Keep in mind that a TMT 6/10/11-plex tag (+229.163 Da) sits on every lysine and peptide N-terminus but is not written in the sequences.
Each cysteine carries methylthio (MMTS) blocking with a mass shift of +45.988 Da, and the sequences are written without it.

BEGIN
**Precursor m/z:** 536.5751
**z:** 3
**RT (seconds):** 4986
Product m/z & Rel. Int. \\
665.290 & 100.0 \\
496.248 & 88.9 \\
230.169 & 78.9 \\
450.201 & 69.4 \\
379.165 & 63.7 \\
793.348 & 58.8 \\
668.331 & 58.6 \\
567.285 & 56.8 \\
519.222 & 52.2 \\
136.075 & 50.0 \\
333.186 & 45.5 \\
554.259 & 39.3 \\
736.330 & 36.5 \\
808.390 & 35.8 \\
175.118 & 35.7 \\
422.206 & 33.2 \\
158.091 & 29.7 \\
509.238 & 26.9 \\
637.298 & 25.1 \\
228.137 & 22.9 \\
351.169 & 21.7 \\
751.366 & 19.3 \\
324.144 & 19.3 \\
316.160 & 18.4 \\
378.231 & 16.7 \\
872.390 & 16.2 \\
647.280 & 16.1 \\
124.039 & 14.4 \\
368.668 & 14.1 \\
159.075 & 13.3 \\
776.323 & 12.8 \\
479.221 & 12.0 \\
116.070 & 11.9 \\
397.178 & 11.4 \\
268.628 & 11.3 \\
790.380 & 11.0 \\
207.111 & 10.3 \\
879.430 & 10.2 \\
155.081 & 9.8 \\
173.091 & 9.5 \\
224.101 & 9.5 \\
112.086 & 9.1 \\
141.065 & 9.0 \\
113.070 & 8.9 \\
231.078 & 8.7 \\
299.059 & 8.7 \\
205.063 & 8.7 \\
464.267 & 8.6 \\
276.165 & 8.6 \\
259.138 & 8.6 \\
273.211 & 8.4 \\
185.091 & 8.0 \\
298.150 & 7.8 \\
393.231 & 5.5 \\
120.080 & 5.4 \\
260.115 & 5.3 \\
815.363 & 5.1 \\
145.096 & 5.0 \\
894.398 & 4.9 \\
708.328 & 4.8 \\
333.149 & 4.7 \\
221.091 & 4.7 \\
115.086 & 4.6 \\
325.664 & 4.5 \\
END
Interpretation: CASQAGM(+15.99)TAYGTR
Certainty: 99%
Modifications: oxidation on M7 | Intensity explained: 81% | Cleavages seen: 11 of 12 | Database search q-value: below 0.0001 | Observed mass: 1606.703 Da | Stretches of unproven order: S3-Q4
Assigned peaks:
- 112.086: imm R-NH3
- 136.075: imm Y
- 141.065: AS-H2O internal
- 145.096: TA-CO internal
- 155.081: TA-H2O internal
- 158.091: y1-NH3
- 159.075: AS internal
- 173.091: TA internal
- 175.118: y1
- 205.063: GM(+15.99) internal
- 221.091: YG internal
- 230.169: intact tag
- 259.138: y2-NH3
- 276.165: y2
- 316.160: y3-NH3
- 325.664: y6-H2O++
- 333.186: y3
- 351.169: a1
- 379.165: b1
- 422.206: a2
- 450.201: b2
- 479.221: y4-NH3
- 496.248: y4
- 509.238: a3
- 519.222: b3-H2O
- 567.285: y5
- 637.298: a4
- 647.280: b4-H2O
- 665.290: b4
- 668.331: y6
- 708.328: a5
- 736.330: b5
- 751.366: y7-CH4SO
- 776.323: b6-NH3
- 793.348: b6
- 808.390: y8-CH4SO
- 815.363: y7
- 872.390: y8
- 879.430: y9-CH4SO

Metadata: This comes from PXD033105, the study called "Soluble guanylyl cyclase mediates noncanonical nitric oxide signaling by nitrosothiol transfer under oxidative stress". Species in the dataset: Mus musculus and Rattus norvegicus. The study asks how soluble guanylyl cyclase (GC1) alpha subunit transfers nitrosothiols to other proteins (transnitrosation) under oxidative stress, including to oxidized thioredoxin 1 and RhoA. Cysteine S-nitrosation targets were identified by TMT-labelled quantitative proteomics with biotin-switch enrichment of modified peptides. The protease here was trypsin. The data come from Q Exactive HF.